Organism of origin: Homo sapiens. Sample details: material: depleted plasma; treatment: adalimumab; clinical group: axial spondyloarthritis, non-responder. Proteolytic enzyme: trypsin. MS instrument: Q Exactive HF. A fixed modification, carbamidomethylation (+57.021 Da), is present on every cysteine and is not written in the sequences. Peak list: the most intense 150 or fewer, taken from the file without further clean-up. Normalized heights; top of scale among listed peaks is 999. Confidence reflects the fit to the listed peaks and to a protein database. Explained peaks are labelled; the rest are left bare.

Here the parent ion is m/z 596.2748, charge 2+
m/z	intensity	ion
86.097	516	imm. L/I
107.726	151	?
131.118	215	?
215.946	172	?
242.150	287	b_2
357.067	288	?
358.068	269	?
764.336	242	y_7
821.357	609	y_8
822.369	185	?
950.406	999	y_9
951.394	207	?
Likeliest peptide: LQEGPTSCSGR
Reliability: strong
Could also be: -
Modifications: only the fixed ones
Chemical formula: C46H78N16O19S
Calculated mass: 1190.5350 Da
Precursor error: +0.1 ppm
Share of listed intensity explained: 64%
Bond coverage: 3 of 10
Organism: Homo sapiens
Observed mass: 1190.535 Da
Order not shown by the fragments: L1-Q2, P5-R11